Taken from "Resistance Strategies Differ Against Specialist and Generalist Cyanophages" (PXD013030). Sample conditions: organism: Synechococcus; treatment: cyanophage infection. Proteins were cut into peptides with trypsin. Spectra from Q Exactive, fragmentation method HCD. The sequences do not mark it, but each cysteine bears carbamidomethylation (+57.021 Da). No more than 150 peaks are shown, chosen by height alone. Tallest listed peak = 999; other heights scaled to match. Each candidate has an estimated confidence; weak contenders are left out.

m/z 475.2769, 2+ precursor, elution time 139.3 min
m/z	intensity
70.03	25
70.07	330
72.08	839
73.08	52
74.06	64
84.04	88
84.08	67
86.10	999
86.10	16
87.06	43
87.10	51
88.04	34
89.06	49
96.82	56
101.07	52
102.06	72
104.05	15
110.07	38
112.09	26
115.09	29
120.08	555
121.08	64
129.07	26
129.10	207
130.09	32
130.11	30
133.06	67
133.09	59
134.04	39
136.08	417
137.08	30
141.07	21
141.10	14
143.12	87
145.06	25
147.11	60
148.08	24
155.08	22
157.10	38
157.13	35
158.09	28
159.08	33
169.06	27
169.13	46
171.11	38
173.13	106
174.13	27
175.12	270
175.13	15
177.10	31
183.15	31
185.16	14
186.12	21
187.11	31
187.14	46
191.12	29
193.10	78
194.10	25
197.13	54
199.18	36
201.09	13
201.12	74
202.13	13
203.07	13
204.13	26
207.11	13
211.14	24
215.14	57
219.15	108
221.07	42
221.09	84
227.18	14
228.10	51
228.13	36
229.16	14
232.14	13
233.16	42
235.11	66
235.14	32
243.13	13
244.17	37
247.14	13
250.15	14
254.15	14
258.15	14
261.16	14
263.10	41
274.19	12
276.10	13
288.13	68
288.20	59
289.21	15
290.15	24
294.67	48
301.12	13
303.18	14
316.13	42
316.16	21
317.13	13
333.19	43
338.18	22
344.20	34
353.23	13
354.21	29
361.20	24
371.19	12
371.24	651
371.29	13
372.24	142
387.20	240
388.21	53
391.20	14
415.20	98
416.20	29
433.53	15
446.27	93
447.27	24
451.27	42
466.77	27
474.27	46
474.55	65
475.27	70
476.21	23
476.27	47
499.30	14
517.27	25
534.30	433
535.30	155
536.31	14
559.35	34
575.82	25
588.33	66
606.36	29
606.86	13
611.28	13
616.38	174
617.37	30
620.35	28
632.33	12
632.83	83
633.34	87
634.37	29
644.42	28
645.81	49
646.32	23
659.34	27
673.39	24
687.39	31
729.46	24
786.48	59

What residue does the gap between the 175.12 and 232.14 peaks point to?
Gap 57.02: glycine (G), residue mass 57.02.

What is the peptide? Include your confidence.
YGLGILTGR, near certain, 99%

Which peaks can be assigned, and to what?
y1 = 175.12; y2 = 232.14; y3 = 333.19; y4 = 446.27; y5 = 559.35; y6 = 616.38; y7 = 729.46; y8 = 786.48; b2 = 221.09; b4 = 391.20; y1-NH3 = 158.09; b3-H2O = 316.16; a2 = 193.10; precursor²⁺ = 475.27; int(GLG) = 228.13; T immonium = 74.06; L/I immonium = 86.10; R-NH3 immonium = 112.09; Y immonium = 136.08; L/I immonium isotope = 87.10; Y immonium isotope = 137.08; a2 isotope = 194.10; y4 isotope = 447.27; y6 isotope = 617.37

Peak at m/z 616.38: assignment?
The ion y6 gives the peak at m/z 616.38; it corresponds to the last 6 residues (GILTGR), charge 1+.